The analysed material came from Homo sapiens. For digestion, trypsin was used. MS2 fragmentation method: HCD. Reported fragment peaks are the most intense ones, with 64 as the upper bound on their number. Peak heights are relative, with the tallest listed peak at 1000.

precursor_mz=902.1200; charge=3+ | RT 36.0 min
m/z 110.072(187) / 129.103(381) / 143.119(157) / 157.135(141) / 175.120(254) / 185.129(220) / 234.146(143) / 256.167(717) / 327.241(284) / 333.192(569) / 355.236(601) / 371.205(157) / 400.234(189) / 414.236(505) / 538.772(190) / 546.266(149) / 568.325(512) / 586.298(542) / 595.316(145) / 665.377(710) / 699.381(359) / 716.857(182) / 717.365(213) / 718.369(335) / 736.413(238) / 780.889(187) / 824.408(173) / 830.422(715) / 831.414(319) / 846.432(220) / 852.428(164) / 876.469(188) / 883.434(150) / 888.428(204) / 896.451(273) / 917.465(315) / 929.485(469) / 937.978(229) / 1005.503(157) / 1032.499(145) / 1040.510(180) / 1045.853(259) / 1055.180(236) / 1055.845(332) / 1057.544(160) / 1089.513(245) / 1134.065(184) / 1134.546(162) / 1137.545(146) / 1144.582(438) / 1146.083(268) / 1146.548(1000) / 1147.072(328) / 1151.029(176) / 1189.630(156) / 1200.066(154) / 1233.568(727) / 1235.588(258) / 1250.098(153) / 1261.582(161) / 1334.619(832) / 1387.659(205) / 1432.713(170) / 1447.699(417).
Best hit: GLKDPEHVEALQDQSQVMLSQHSK
Certainty: 0.99
Modifications: none | Calculated mass: 2703.3286 Da | Share of listed intensity explained: 36% | Protein's organism: Homo sapiens | Measured neutral mass: 2703.338 Da
Peak labels: imm H (110.072); y1-H2O (129.103); a2 (143.119); y2 (234.146); y3 (371.205); b4 (414.236); b10++ (538.772); y5 (586.298); b11++ (595.316); y6 (699.381); b13++ (716.857); b14++ (780.889); b15++ (824.408); y7 (830.422); b8 (876.469); b16++ (888.428); parent-NH3+++ (896.451); y8 (929.485); b17++ (937.978); b9 (1005.503); y9-NH3 (1040.510); y9 (1057.544); y20-NH3++ (1137.545); y10 (1144.582); b11 (1189.630); y12 (1387.659); b13 (1432.713)